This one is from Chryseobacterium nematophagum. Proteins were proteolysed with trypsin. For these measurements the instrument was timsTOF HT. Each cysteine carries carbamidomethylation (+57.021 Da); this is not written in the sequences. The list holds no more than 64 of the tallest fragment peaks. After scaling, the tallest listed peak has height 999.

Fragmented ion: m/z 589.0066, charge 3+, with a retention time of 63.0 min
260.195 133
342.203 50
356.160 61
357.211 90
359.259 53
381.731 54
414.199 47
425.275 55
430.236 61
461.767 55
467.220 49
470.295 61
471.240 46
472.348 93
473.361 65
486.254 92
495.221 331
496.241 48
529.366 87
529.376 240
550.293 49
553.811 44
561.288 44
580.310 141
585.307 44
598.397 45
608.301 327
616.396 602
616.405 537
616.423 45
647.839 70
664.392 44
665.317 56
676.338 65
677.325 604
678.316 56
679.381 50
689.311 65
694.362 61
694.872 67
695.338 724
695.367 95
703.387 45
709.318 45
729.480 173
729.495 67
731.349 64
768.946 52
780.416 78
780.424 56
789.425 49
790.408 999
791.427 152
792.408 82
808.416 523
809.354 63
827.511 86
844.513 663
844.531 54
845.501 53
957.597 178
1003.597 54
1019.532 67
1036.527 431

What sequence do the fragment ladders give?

For precursor m/z 589.0066 and charge 3+: neutral mass 1763.998 Da.

Stepping through the y ions from the C-terminus, beginning from water plus a proton (19.018):
y2 260.195: +241.177 = a gap consistent with K + L/I
y3 359.259: +99.064 = V
y4 472.348: +113.089 = L/I
y5 529.376: +57.028 = G
y6 616.405: +87.029 = S
y7 729.480: +113.075 = L/I
y8 844.513: +115.033 = D
y9 957.597: +113.084 = L/I
Gap between the last y ion and the whole peptide (MH+): 807.41 = an unresolved gap

Starting from a proton (1.007), the b series reads from the N-terminus:
b ion 495.221: +494.214 = an unresolved gap
b ion 608.301: +113.080 = L/I
b ion 695.338: +87.037 = S
b ion 808.416: +113.078 = L/I
b ion 1036.527: +228.111 = a gap consistent with D + L/I, or E + V, or M + P

What the steps support is [gap 494.214]LSLLDLSGLV[gap 241.177]; they leave the rest open. Any L could be I.

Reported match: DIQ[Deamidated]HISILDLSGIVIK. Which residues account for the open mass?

DIQ[Deamidated]H weighs 494.213, for the gap of 494.214.
IK weighs 241.179, for the gap of 241.177.
Total: 1764.003 Da calculated, 1763.998 Da from the precursor.

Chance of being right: 0.95
Labelled peaks: 260.20 y2; 359.26 y3; 472.35 y4; 529.38 y5; 616.41 y6; 729.48 y7; 844.51 y8; 957.60 y9; 768.95 y14 2+; 495.22 b4; 608.30 b5; 695.34 b6; 808.42 b7; 1036.53 b9; 598.40 y6-H2O; 470.30 y9-H2O 2+; 677.33 b6-H2O; 678.32 b6-NH3; 790.41 b7-H2O; 694.87 b13-H2O 2+; 695.37 b13-NH3 2+; 467.22 a4; 580.31 a5; 780.42 a7; 342.20 internal ILD; 357.21 internal SGIV